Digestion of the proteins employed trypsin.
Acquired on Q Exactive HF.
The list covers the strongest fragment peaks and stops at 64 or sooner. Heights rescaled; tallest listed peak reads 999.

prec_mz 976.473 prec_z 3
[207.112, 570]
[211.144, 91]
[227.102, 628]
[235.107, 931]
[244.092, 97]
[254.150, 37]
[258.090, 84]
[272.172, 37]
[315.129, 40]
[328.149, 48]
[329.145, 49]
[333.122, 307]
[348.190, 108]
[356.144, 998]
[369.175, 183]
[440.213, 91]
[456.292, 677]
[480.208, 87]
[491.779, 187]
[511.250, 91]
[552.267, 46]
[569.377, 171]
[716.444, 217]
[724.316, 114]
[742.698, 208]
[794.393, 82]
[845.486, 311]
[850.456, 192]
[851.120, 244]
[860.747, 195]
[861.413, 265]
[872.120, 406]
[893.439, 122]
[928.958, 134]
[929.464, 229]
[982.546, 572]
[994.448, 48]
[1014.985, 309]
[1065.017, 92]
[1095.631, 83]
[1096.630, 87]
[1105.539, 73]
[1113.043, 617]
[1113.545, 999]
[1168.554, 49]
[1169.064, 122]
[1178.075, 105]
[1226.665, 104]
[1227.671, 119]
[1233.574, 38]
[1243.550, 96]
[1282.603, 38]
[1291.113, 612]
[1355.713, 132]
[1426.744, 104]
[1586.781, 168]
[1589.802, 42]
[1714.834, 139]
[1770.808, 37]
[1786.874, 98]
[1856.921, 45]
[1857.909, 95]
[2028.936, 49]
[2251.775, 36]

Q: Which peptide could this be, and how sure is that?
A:
  AYIPEEPVGDAAQC(+57.02)AEMIHEFLPIAR (99%)

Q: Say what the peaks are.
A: 1113.545: y20(2+)+i; 356.144: int. PEE; 235.107: b2; 456.292: y4; 227.102: int. PE; 1113.043: y20(2+); 982.546: y8; 207.112: a2; 845.486: y7; 1014.985: y18(2+); 929.464: y16(2+)+i; 716.444: y6; 860.747: y23(3+); 491.779: y8(2+); 369.175: int. PVGD; 569.377: y5; 1586.781: y13; 1714.834: y14; 928.958: y16(2+); 1355.713: y11; 893.439: y15(2+); 1169.064: y21-NH3(2+); 1227.671: y10+i; 348.190: b3; 1426.744: y12; 1226.665: y10; 244.092: int. GDA; 1857.909: y16+i; 511.250: int. PVGDAA; 440.213: int. PVGDA; 211.144: int. IP; 1096.630: y9+i; 1095.631: y9; 1168.554: y21-H2O(2+); 552.267: int. PEEPV; 1856.921: y16; 315.129: int. GDAA; 1233.574: y22-NH3(2+); 254.150: int. PVG